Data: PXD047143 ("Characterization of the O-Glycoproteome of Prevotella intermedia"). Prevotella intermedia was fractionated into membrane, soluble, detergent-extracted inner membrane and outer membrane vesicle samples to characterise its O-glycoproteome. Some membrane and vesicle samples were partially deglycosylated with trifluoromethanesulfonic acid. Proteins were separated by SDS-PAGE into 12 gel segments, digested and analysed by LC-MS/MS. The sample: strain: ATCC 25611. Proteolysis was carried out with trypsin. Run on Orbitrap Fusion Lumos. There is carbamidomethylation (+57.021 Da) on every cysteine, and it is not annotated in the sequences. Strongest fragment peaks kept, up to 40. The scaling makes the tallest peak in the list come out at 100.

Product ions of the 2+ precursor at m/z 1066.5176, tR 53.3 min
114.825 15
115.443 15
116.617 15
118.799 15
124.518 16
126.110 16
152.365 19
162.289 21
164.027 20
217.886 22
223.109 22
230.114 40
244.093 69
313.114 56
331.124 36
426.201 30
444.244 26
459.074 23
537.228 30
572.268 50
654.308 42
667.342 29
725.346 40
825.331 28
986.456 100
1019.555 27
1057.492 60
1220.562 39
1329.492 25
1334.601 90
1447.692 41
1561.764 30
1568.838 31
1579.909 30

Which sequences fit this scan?
NESLGALINYAGGFAGDAYTK
Reliability: confident

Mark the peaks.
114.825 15 ?
115.443 15 ?
116.617 15 ?
118.799 15 ?
124.518 16 ?
126.110 16 ?
152.365 19 ?
162.289 21 ?
164.027 20 ?
217.886 22 ?
223.109 22 ?
230.114 40 ?
244.093 69 b2+
313.114 56 b3-H2O+
331.124 36 b3+
426.201 30 b4-H2O+
444.244 26 ?
459.074 23 ?
537.228 30 ?
572.268 50 b6+
654.308 42 y6+
667.342 29 b7-H2O+
725.346 40 y7+
825.331 28 ?
986.456 100 y10+
1019.555 27 ?
1057.492 60 y11+
1220.562 39 y12+
1329.492 25 ?
1334.601 90 y13+
1447.692 41 y14+
1561.764 30 ?
1568.838 31 ?
1579.909 30 ?

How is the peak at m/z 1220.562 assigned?
The ion observed at m/z 1220.562 is y12+. It represents the last 12 residues (YAGGFAGDAYTK), charge 1+.

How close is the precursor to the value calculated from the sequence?
Error in ppm: -0.7 (calculated m/z 1066.5184).

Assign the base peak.
For m/z 986.456, the assignment is y10+: the last 10 residues (GGFAGDAYTK), charge 1+.

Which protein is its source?
Polysaccharide biosynthesis/export protein (PIOMA14_I_0091, A0A0S3UGE9), residues 382 to 402; number of other genes with the same peptide: 11.